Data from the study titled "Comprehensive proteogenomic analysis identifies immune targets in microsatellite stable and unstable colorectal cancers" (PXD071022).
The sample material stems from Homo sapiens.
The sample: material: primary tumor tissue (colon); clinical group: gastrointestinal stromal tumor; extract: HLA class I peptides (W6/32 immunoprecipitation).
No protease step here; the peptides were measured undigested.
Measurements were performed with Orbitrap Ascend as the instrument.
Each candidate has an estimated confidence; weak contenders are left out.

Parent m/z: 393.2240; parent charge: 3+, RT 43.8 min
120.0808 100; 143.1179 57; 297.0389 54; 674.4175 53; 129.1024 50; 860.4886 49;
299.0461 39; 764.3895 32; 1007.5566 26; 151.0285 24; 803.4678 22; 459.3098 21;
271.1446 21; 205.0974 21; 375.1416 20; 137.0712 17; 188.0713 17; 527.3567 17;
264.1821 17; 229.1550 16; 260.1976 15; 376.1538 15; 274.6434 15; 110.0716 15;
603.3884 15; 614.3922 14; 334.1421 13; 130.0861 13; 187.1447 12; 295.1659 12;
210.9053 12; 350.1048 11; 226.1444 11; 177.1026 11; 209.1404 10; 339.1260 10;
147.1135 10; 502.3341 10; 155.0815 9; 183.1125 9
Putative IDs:
1. AVFGEATNLKK (0.99)
Modifications: none
Chemical formula: C53H88N14O16
Monoisotopic mass: 1176.6503 Da
Intensity explained: 46%
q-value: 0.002
Protein match: DENN domain-containing protein 4C (DENND4C, Q5VZ89)
Location: 1018-1028
Protein's organism: Homo sapiens
Observed mass: 1176.650 Da
Ion assignments: 120.0808 F immonium | 129.1024 y1-18 | 130.0861 y1-17 | 143.1179 a2 | 147.1135 y1 | 334.1421 FGE internal | 502.3341 y4 | 603.3884 y5 | 674.4175 y6 | 803.4678 y7 | 860.4886 y8 | 1007.5566 y9